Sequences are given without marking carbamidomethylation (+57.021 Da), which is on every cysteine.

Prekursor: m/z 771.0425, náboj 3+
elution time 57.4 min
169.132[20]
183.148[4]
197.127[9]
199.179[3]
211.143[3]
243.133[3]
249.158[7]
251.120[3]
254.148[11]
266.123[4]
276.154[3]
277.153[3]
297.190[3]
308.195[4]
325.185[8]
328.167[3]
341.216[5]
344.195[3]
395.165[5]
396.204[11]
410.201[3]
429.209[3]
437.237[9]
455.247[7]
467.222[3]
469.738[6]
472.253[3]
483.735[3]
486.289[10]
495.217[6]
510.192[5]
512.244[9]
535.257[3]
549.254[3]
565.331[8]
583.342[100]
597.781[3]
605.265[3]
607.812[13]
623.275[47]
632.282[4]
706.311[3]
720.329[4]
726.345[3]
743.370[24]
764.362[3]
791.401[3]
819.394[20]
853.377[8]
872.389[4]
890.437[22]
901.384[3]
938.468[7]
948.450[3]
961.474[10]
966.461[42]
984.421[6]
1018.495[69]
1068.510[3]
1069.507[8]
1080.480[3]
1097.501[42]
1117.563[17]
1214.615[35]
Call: LDEHQPVFMPVGAFCPPLEK (prob. 0.99)
Modifications: only the fixed ones; Precursor error: -5.2 ppm; Bonds covered: 14 of 19; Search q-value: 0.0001; Neutral mass: 2310.106 Da
Matched peaks:
ion	m/z
y5	583.342
y9	1018.495
b5	623.275
b8	966.461
b9	1097.501
y11	1214.615
y6	743.370
y7	890.437
b7	819.394
int(PV-CO)	169.132
y10	1117.563
y11 2+	607.812
int(PVG)	254.148
y4	486.289
y8	961.474
int(PPLE)	437.237
int(PV)	197.127
y5-H2O	565.331
a9	1069.507
int(QPV)	325.185
a8	938.468
b4	495.217
int(EHQ)	395.165
int(DEHQ)	510.192
b6	720.329
int(PVGAFC)	632.282
int(PPL)	308.195
int(HQ)	266.123
int(PL-CO)	183.148
b9 2+	549.254
int(QPVF)	472.253
b9-NH3	1080.480
b8 2+	483.735
y6-NH3	726.345
int(PL)	211.143
b10 2+	597.781
int(MPV)	328.167
y2	276.154
a7	791.401
b7 2+	410.201
b5-H2O	605.265
b8-H2O	948.450
int(PVF)	344.195
int(LE)	243.133
a4	467.222

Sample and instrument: The sample was digested using trypsin. Peptides were fragmented with HCD and the spectra were recorded on Orbitrap Fusion Lumos.